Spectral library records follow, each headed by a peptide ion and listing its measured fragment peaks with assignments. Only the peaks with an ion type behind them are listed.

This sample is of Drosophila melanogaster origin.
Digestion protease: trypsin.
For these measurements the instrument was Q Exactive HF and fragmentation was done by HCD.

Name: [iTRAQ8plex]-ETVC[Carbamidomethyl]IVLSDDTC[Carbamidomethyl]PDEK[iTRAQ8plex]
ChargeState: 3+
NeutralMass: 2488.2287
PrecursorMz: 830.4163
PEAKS
1) 1006.535:0.471 b6
2) 907.472:0.680 b5
3) 794.391:0.758 b4
4) 792.430:1.000 y4
5) 695.381:0.145 y3
6) 634.360:0.360 b3
7) 580.348:0.299 y2
8) 535.292:0.164 b2
9) 451.311:0.773 y1
10) 434.248:0.370 b1
11) 396.716:0.137 y4^2
12) 318.088:0.129 int(SDD)
13) 305.205:0.372 cleaved tag
14) 133.042:0.731 immonium C(cam)
Posterior probability: 99%

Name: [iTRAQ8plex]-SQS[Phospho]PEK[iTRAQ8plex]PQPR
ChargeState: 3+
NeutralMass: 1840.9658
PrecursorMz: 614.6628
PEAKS
1) 589.318:0.543 b3-H3PO4
2) 581.997:0.662 parent-H3PO4^3
3) 578.337:0.315 y7^2
4) 497.279:0.556 y4
5) 392.239:0.343 b1
6) 272.169:0.689 y2
7) 255.142:0.399 y2-NH3
8) 175.117:1.000 y1
9) 112.086:0.352 immonium R-NH3
Posterior probability: 95%